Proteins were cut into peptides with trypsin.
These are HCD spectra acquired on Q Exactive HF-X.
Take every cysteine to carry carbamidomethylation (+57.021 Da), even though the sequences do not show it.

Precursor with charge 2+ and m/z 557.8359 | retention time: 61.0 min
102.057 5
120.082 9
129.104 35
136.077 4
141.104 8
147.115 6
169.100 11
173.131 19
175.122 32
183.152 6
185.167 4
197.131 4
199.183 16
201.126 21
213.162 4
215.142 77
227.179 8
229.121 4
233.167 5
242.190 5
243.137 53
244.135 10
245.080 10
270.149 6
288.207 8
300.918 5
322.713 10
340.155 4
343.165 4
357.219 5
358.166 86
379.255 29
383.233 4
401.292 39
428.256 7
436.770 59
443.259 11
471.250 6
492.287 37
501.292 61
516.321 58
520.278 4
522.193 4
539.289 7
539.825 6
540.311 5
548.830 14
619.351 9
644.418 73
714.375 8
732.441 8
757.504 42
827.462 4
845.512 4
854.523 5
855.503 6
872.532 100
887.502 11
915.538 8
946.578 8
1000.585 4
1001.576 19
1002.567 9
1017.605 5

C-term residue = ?
Arginine, written R.

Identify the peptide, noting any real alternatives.
LEDLKDLLR, 99%

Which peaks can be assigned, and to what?
175.12 y1, 288.21 y2, 401.29 y3, 516.32 y4, 644.42 y5, 322.71 y5++, 757.50 y6, 379.26 y6++, 872.53 y7, 436.77 y7++, 1001.58 y8, 501.29 y8++, 243.14 b2, 358.17 b3, 471.25 b4, 714.38 b6, 827.46 b7, 854.52 y7-H2O, 855.50 y7-NH3, 428.26 y7-NH3++, 492.29 y8-H2O++, 340.16 b3-H2O, 215.14 a2, 443.26 a4, 548.83 precursor-H2O++, 199.18 LL-CO internal, 201.13 DL-CO internal, 227.18 LL internal, 229.12 DL internal, 242.19 LK internal, 245.08 ED internal, 357.22 DLK internal, 102.06 immonium E

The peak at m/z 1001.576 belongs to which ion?
It is y8 at m/z 1001.576: the last 8 residues (EDLKDLLR), charge 1+.